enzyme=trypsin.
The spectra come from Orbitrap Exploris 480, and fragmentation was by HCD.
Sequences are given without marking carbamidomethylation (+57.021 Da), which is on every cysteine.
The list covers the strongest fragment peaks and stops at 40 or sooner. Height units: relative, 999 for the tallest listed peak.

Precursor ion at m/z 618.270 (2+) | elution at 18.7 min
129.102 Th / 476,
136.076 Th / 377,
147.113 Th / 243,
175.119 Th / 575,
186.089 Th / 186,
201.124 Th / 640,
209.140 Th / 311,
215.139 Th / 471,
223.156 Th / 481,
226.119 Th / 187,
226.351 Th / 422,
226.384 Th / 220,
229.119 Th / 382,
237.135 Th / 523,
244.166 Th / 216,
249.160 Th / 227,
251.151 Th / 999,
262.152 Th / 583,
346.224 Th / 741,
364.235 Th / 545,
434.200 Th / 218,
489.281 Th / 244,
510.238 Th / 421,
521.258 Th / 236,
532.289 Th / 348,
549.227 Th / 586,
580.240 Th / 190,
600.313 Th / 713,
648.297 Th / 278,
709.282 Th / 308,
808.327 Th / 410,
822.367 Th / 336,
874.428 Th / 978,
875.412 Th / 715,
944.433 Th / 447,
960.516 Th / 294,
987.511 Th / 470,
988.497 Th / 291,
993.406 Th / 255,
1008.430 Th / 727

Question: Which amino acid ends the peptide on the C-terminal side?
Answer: R, that is, arginine.

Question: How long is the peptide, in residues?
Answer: Length: 11 residues.

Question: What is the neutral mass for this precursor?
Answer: 1234.525 Da, obtained as 2 × (m/z − 1.00728).

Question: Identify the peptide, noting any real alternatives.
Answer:
- ELGQCVN[+0.9840]GDSR (prob. 99%)

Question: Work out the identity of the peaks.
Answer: y1+ at 175.119 | y2+ at 262.152 | y4+ at 434.200 | y5+ at 549.227 | y6+ at 648.297 | y7+ at 808.327 | y9+ at 993.406 | a2+ at 215.139

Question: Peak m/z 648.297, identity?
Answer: The identity of the m/z 648.297 peak is y6+: the last 6 residues (VNGDSR), charge 1+.

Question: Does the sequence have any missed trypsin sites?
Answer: It has none.